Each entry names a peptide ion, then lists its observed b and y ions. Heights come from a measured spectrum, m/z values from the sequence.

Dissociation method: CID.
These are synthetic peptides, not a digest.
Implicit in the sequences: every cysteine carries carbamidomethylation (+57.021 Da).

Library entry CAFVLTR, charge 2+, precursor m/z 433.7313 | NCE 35
706.425[3.0%] "y6";
692.344[1.0%] "b6";
635.388[100.0%] "y5";
591.296[5.0%] "b5";
488.319[47.0%] "y4";
478.212[12.0%] "b4";
389.251[41.0%] "y3";
379.143[40.0%] "b3";
318.197[4.0%] "y5 2+";
276.167[13.0%] "y2";
232.075[34.0%] "b2";
175.119[3.0%] "y1"

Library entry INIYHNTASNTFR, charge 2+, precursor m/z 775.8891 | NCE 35
1376.659[3.0%] "b12";
1323.644[6.0%] "y11";
1229.591[3.0%] "b11";
1210.560[44.0%] "y10";
1128.543[4.0%] "b10";
1047.497[100.0%] "y9";
1014.500[3.0%] "b9";
927.468[9.0%] "b8";
910.438[100.0%] "y8";
856.431[9.0%] "b7";
796.395[37.0%] "y7";
755.383[17.0%] "b6";
719.347[23.0%] "y12 2+";
695.347[24.0%] "y6";
662.326[35.0%] "y11 2+";
641.341[28.0%] "b5";
624.310[29.0%] "y5";
605.784[34.0%] "y10 2+";
537.278[7.0%] "y4";
524.252[33.0%] "y9 2+";
507.754[1.0%] "b9 2+";
504.282[5.0%] "b4";
423.235[6.0%] "y3";
341.218[16.0%] "b3";
322.187[3.0%] "y2";
228.134[13.0%] "b2"

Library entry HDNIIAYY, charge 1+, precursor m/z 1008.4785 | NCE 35
827.405[100.0%] "b7";
756.393[3.0%] "y6";
664.341[45.0%] "b6";
593.304[34.0%] "b5";
480.220[22.0%] "b4";
367.136[4.0%] "b3"

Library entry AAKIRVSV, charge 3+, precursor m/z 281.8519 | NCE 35
386.756[69.0%] "y7 2+";
363.735[100.0%] "b7 2+";
351.237[41.0%] "y6 2+";
320.219[11.0%] "b6 2+";
271.176[1.0%] "b3";
270.684[6.0%] "b5 2+";
205.118[3.0%] "y2";
143.081[8.0%] "b2";
118.086[8.0%] "y1"

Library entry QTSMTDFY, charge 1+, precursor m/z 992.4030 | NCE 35
864.344[2.7%] "y7";
811.329[100.0%] "b7";
763.297[20.0%] "y6";
676.265[12.0%] "y5";
664.261[42.7%] "b6";
549.234[9.3%] "b5";
545.224[10.7%] "y4";
448.186[6.7%] "b4";
444.177[2.7%] "y3";
329.150[5.3%] "y2"

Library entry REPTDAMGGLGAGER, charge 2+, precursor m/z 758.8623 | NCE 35
1360.616[6.0%] "y14";
1342.606[14.0%] "b14";
1231.574[21.0%] "y13";
1213.563[16.0%] "b13";
1156.542[6.0%] "b12";
1134.521[1.0%] "y12";
1085.504[5.0%] "b11";
1033.473[3.0%] "y11";
1028.483[5.0%] "b10";
918.446[100.0%] "y10";
915.399[4.0%] "b9";
858.377[3.0%] "b8";
847.409[4.0%] "y9";
801.356[6.0%] "b7";
716.369[8.0%] "y8";
680.812[2.0%] "y14 2+";
671.806[4.0%] "b14 2+";
670.315[5.0%] "b6";
659.347[11.0%] "y7";
616.290[3.0%] "y13 2+";
607.285[6.0%] "b13 2+";
602.326[5.0%] "y6";
599.278[89.0%] "b5";
578.774[2.0%] "b12 2+";
567.764[6.0%] "y12 2+";
543.256[3.0%] "b11 2+";
517.240[2.0%] "y11 2+";
514.745[3.0%] "b10 2+";
489.242[3.0%] "y5";
484.251[5.0%] "b4";
459.727[2.0%] "y10 2+";
458.203[4.0%] "b9 2+";
432.220[2.0%] "y4";
429.692[3.0%] "b8 2+";
424.208[2.0%] "y9 2+";
401.182[1.0%] "b7 2+";
383.204[3.0%] "b3";
361.183[2.0%] "y3";
304.162[6.0%] "y2";
286.151[7.0%] "b2"

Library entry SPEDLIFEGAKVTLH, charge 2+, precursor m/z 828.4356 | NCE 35
1500.794[48.0%] "b14";
1471.779[1.0%] "y13";
1387.710[13.0%] "b13";
1342.737[3.0%] "y12";
1286.663[16.0%] "b12";
1227.710[10.0%] "y11";
1187.594[9.0%] "b11";
1114.625[39.0%] "y10";
1059.499[16.0%] "b10";
1001.541[100.0%] "y9";
988.462[3.0%] "b9";
931.441[18.0%] "b8";
854.473[28.0%] "y8";
802.398[19.0%] "b7";
784.920[23.0%] "y14 2+";
750.901[8.0%] "b14 2+";
736.393[16.0%] "y13 2+";
725.430[54.0%] "y7";
694.359[3.0%] "b13 2+";
671.872[18.0%] "y12 2+";
668.409[15.0%] "y6";
655.330[32.0%] "b6";
643.835[5.0%] "b12 2+";
614.358[11.0%] "y11 2+";
597.372[17.0%] "y5";
557.816[4.0%] "y10 2+";
542.246[29.0%] "b5";
501.274[1.0%] "y9 2+";
469.277[11.0%] "y4";
429.162[18.0%] "b4";
370.208[8.0%] "y3";
314.135[3.0%] "b3";
269.161[5.0%] "y2"

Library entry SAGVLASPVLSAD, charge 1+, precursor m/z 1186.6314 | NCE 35
1099.599[3.0%] "y12";
1053.594[100.0%] "b12";
1028.562[16.0%] "y11";
982.557[61.0%] "b11";
971.541[4.0%] "y10";
895.525[84.0%] "b10";
872.472[19.0%] "y9";
782.441[33.0%] "b9";
759.388[15.0%] "y8";
688.351[48.0%] "y7";
683.372[7.0%] "b8";
601.319[84.0%] "y6";
586.320[8.0%] "b7";
499.287[7.0%] "b6";
405.198[3.0%] "y4"

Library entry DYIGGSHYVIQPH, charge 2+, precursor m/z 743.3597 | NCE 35
1330.643[3.0%] "b12";
1233.590[100.0%] "b11";
1207.622[3.0%] "y11";
1105.531[45.0%] "b10";
1094.538[23.0%] "y10";
1037.516[7.0%] "y9";
992.447[30.0%] "b9";
980.495[6.0%] "y8";
893.463[27.0%] "y7";
756.404[10.0%] "y6";
730.315[9.0%] "b7";
685.846[56.0%] "y12 2+";
665.825[3.0%] "b12 2+";
617.299[7.0%] "b11 2+";
604.315[23.0%] "y11 2+";
593.341[13.0%] "y5";
553.269[1.0%] "b10 2+";
547.773[23.0%] "y10 2+";
519.262[4.0%] "y9 2+";
506.225[2.0%] "b5";
496.727[2.0%] "b9 2+";
494.272[9.0%] "y4";
490.751[3.0%] "y8 2+";
449.203[1.0%] "b4";
447.235[3.0%] "y7 2+";
392.182[2.0%] "b3";
381.188[6.0%] "y3";
365.661[2.0%] "b7 2+";
279.098[6.0%] "b2";
253.130[32.0%] "y2"